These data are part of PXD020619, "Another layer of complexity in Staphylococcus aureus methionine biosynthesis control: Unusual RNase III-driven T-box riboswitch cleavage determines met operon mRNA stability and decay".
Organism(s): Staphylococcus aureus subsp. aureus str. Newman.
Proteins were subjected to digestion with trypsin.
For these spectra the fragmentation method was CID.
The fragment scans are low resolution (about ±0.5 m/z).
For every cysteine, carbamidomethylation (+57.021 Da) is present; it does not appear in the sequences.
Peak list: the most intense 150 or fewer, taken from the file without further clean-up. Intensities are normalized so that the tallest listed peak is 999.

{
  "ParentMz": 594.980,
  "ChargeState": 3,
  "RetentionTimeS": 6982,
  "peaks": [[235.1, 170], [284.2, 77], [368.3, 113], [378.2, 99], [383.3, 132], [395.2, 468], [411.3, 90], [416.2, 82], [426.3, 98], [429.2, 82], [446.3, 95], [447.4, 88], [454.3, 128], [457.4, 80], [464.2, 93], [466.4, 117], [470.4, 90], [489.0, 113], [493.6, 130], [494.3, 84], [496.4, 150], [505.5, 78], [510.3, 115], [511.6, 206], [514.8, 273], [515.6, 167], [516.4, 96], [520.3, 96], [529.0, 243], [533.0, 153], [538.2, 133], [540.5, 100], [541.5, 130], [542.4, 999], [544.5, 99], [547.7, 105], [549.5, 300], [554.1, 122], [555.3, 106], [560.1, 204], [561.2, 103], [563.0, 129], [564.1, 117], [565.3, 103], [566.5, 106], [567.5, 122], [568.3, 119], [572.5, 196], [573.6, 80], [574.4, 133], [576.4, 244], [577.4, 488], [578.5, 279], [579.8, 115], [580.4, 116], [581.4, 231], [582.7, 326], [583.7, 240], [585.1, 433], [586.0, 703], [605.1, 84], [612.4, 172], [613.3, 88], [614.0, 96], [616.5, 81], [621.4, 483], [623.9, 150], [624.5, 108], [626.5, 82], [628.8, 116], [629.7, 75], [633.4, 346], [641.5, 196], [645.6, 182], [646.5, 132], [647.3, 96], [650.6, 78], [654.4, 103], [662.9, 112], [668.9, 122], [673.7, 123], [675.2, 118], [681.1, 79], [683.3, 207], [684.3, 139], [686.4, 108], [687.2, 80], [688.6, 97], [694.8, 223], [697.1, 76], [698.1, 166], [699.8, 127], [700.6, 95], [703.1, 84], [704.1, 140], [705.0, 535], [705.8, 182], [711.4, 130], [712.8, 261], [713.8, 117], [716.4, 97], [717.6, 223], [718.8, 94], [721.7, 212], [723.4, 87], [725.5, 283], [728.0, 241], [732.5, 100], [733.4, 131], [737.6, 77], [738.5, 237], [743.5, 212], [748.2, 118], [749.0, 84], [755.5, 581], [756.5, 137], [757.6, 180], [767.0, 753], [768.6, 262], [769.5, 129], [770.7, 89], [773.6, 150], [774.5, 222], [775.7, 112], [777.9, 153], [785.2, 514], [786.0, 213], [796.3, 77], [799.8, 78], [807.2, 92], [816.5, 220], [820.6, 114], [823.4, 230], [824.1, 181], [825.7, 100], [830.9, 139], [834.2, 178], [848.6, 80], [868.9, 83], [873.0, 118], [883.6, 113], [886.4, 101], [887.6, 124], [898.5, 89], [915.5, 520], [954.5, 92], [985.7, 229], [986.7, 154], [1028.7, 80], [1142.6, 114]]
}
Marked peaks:
- 395.2: y3 +PIR[Label:13C(6)15N(4)]
- 542.4: y4 +F
- 641.5: y5 +V
- 755.5: y6 +N
- 728.0: y12^2
- 586.0: b5
- 915.5: b8 +TEV
- 1028.7: b9 +I
- 514.8: b9^2
- 1142.6: b10 +N
- 621.4: b11^2 +V
- 743.5: b13^2 +FP
- 799.8: b14^2 +I
- 737.6: y6-H2O
- 756.5: y6 M+1
Proposed sequence: NDVQETEVINVFPIR[Label:13C(6)15N(4)]
Estimated probability: 99%
Lower-ranked matches: none
Modifications: a heavy SILAC label on R15
Formula: C72[13C]6H125N17[15N]4O26
Monoisotopic mass: 1781.9187 Da
Intensity explained: 20%
Backbone bonds with an ion: 9 of 14
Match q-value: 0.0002
Organism: Staphylococcus aureus
Measured neutral mass: 1781.918 Da
Residues whose order the peaks leave open: N1-V3, Q4-E5, T6-V8